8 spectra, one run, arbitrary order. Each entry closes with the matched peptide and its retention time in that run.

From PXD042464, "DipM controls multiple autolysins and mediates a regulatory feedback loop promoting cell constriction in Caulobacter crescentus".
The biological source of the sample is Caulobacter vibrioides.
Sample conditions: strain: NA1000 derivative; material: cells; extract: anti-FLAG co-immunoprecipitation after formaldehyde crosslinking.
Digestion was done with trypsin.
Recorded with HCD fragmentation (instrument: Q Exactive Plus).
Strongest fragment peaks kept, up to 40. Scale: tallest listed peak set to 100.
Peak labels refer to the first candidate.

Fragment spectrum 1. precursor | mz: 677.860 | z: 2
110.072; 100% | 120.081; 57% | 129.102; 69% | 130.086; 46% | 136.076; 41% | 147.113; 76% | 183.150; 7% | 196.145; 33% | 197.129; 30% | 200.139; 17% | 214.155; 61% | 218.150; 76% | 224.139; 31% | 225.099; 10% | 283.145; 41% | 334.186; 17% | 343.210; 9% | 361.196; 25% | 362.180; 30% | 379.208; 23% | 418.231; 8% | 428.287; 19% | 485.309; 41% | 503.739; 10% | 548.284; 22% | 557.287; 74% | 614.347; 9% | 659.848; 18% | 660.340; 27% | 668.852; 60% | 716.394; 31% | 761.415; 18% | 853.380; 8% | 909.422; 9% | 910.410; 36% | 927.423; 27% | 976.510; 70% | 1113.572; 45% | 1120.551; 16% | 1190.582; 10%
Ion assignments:
- 147.11: y(1)
- 218.15: y(2)
- 428.29: y(4)
- 485.31: y(5)
- 614.35: y(6)
- 761.42: y(7)
- 976.51: y(9)
- 1113.57: y(10)
- 557.29: y(10)^2+
- 379.21: b(3)
- 927.42: b(8)
- 129.10: y(1)-18
- 130.09: y(1)-17
- 200.14: y(2)-18
- 548.28: y(10)-18^2+
- 224.14: b(2)-18
- 361.20: b(3)-18
- 362.18: b(3)-17
- 853.38: b(7)-17
- 909.42: b(8)-18
- 910.41: b(8)-17
- 503.74: b(9)-18^2+
- 1120.55: b(10)-17
- 1190.58: b(11)-18
- 214.16: a(2)
- 668.85: precursor-18^2+
- 225.10: HS internal
- 110.07: imm(H)
- 120.08: imm(F)
Call: QIHSQFEGPLAK, probability 99%
RT (min): 22.9

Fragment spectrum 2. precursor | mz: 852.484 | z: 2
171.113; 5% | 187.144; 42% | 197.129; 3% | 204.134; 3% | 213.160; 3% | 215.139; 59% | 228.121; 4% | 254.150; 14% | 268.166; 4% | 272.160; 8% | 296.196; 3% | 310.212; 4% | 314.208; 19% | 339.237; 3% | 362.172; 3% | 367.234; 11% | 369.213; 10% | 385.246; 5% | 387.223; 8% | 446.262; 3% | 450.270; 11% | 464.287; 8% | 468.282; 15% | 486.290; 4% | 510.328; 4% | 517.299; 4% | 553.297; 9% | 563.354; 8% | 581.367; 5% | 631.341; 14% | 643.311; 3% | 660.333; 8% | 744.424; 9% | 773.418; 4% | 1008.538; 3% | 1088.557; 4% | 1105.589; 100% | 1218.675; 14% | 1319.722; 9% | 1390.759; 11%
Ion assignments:
- 204.13: y(2)
- 446.26: y(4)
- 517.30: y(5)
- 631.34: y(6)
- 744.42: y(7)
- 1008.54: y(9)
- 1105.59: y(10)
- 553.30: y(10)^2+
- 1218.68: y(11)
- 1319.72: y(12)
- 1390.76: y(13)
- 215.14: b(2)
- 314.21: b(3)
- 385.25: b(4)
- 486.29: b(5)
- 1088.56: y(10)-17
- 197.13: b(2)-18
- 296.20: b(3)-18
- 367.23: b(4)-18
- 468.28: b(5)-18
- 581.37: b(6)-18
- 187.14: a(2)
- 171.11: VA internal
- 213.16: LV internal
- 254.15: VAT-18 internal
- 272.16: VAT internal
- 362.17: PTY internal
- 660.33: PTYLNA internal
Call: TLVATLPTYLNALEGK, probability 99%
RT (min): 67.7

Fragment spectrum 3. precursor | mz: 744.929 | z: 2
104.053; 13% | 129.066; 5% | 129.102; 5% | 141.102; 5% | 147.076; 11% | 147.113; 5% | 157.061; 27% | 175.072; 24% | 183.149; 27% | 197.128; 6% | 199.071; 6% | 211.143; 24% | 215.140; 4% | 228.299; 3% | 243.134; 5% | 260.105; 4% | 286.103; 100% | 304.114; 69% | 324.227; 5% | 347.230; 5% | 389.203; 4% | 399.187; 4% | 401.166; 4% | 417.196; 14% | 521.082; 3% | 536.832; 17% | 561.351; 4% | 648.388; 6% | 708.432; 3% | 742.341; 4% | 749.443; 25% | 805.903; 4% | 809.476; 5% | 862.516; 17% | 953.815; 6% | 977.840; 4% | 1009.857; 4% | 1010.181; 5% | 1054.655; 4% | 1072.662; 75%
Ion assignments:
- 147.11: y(1)
- 347.23: y(3)
- 561.35: y(5)
- 648.39: y(6)
- 749.44: y(7)
- 862.52: y(8)
- 1072.66: y(10)
- 536.83: y(10)^2+
- 175.07: b(2)
- 304.11: b(3)
- 417.20: b(4)
- 129.10: y(1)-18
- 1054.66: y(10)-18
- 157.06: b(2)-18
- 286.10: b(3)-18
- 399.19: b(4)-18
- 147.08: a(2)
- 389.20: a(4)
- 183.15: LP-28 internal
- 197.13: IT-18 internal
- 211.14: LP internal
- 215.14: IT internal
- 243.13: EL internal
- 324.23: LPL internal
Call: SSELPLITSTLTVK, probability 99%
RT (min): 56.8

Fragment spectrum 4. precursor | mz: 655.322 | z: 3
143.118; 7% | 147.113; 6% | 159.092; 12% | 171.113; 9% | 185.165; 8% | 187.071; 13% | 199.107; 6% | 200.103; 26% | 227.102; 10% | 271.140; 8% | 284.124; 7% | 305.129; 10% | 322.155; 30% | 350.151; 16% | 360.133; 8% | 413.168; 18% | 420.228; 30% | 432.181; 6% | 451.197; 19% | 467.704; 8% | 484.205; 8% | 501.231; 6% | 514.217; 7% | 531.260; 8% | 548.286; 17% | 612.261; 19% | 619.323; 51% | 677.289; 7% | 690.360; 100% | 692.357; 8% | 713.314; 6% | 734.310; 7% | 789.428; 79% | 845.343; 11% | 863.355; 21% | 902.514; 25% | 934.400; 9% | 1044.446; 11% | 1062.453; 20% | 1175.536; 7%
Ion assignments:
- 147.11: y(1)
- 420.23: y(3)
- 548.29: y(4)
- 619.32: y(5)
- 690.36: y(6)
- 789.43: y(7)
- 902.51: y(8)
- 350.15: b(2)
- 451.20: b(3)
- 677.29: b(5)
- 734.31: b(6)
- 863.36: b(7)
- 934.40: b(8)
- 1062.45: b(9)
- 1175.54: b(10)
- 531.26: y(4)-17
- 845.34: b(7)-18
- 1044.45: b(9)-18
- 322.16: a(2)
- 143.12: VA-28 internal
- 171.11: VA internal
- 187.07: EG internal
- 199.11: TP internal
- 200.10: AQ internal
- 227.10: PE internal
- 271.14: AAQ internal
- 284.12: PEG internal
- 360.13: AQC[Carbamidomethyl] internal
- 413.17: PEGE internal
- 484.21: PEGEA internal
- 612.26: PEGEAQ internal
- 159.09: imm(W)
Call: WYTPEGEAQIVAAQC[Carbamidomethyl]LK, probability 99%
RT (min): 49.8

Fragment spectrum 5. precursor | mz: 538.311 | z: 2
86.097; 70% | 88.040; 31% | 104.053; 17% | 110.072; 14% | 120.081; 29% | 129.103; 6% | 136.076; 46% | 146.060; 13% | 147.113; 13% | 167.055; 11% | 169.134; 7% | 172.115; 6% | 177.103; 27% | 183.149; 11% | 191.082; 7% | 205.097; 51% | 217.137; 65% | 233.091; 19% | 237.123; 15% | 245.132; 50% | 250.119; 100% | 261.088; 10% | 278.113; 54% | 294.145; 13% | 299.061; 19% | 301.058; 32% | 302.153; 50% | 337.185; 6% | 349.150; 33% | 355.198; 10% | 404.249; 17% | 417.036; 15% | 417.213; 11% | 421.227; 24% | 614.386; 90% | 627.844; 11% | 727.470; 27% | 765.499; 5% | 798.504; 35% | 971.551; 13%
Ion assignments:
- 147.11: y(1)
- 404.25: y(4)
- 614.39: y(6)
- 727.47: y(7)
- 798.50: y(8)
- 278.11: b(2)
- 349.15: b(3)
- 129.10: y(1)-18
- 261.09: b(2)-17
- 250.12: a(2)
- 355.20: PIGS internal
- 86.10: imm(L/I)
- 136.08: imm(Y)
Call: NYALPIGSLK, probability 99%
RT (min): 44.2

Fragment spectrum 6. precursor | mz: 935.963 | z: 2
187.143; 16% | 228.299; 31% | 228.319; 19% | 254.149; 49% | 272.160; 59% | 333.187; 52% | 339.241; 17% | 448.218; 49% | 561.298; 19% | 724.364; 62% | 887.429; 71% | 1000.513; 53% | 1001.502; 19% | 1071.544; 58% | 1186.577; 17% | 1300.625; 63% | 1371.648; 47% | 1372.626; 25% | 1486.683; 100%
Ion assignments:
- 333.19: y(3)
- 448.22: y(4)
- 561.30: y(5)
- 724.36: y(6)
- 887.43: y(7)
- 1000.51: y(8)
- 1071.54: y(9)
- 1186.58: y(10)
- 1300.63: y(11)
- 1371.65: y(12)
- 1486.68: y(13)
- 272.16: b(3)
- 254.15: b(3)-18
Call: IGTIDANDALYYIDASR, probability 99%
RT (min): 56.2

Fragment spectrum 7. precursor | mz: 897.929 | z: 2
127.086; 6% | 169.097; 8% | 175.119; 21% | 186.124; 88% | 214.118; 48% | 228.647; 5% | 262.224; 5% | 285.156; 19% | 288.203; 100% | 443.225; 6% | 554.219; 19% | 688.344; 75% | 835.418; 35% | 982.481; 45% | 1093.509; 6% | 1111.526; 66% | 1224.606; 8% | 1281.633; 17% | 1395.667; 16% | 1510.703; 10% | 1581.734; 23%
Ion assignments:
- 175.12: y(1)
- 288.20: y(2)
- 688.34: y(6)
- 835.42: y(7)
- 982.48: y(8)
- 1111.53: y(9)
- 1224.61: y(10)
- 1281.63: y(11)
- 1395.67: y(12)
- 1510.70: y(13)
- 1581.73: y(14)
- 214.12: b(2)
- 285.16: b(3)
- 443.23: y(4)-17
- 1093.51: y(9)-18
- 554.22: b(6)-17
- 186.12: a(2)
Call: NVADNGIEFFPMGDIR, probability 99%
RT (min): 62.5

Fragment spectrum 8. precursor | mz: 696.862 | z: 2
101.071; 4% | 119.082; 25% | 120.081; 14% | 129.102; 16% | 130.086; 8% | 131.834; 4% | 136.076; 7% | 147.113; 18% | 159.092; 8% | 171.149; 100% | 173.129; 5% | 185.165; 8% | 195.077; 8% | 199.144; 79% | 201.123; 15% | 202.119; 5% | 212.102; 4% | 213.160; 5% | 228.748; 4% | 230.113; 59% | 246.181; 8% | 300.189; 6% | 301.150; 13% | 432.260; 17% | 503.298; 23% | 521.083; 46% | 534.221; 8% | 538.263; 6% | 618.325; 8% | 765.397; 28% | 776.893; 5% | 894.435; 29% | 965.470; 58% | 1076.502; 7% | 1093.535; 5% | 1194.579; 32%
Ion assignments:
- 147.11: y(1)
- 246.18: y(2)
- 432.26: y(3)
- 503.30: y(4)
- 618.33: y(5)
- 765.40: y(6)
- 894.44: y(7)
- 965.47: y(8)
- 1093.54: y(9)
- 1194.58: y(10)
- 199.14: b(2)
- 300.19: b(3)
- 129.10: y(1)-18
- 130.09: y(1)-17
- 1076.50: y(9)-17
- 538.26: y(9)-18^2+
- 171.15: a(2)
- 173.13: VT-28 internal
- 201.12: VT internal
- 202.12: TQ-28 internal
- 212.10: TQ-18 internal
- 230.11: TQ internal
- 301.15: TQA internal
- 101.07: imm(Q)
- 120.08: imm(F)
- 159.09: imm(W)
Call: VVTQAEFDAWVK, probability 99%
RT (min): 46.5